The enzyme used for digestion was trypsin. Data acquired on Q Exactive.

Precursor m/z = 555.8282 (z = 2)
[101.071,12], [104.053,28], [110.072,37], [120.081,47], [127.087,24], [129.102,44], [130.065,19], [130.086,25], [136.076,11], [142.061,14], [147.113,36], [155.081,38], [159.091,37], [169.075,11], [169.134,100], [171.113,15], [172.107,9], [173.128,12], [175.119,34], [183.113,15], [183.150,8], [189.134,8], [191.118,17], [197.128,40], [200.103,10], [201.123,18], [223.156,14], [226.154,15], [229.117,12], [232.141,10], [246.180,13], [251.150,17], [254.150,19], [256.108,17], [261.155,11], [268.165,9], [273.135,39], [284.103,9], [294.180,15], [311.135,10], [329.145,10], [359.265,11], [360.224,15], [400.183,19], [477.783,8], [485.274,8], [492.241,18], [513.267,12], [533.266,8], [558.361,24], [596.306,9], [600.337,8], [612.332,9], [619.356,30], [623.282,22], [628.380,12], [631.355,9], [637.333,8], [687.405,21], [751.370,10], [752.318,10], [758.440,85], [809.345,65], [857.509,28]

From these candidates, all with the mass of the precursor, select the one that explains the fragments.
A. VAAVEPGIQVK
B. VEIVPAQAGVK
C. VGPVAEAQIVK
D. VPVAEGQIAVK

C.

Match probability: 99%
Ion assignments: immonium Q at 101.071 | a2 at 129.102 | y1-NH3 at 130.086 | y1 at 147.113 | a3 at 226.154 | y2 at 246.180 | b3 at 254.150 | int PVA at 268.165 | int EAQ-H2O at 311.135 | int EAQ at 329.145 | y3 at 359.265 | int AEAQ at 400.183 | y9^2+ at 477.783 | y5 at 558.361 | int PVAEAQ at 596.306 | y6 at 687.405 | y7 at 758.440 | y8 at 857.509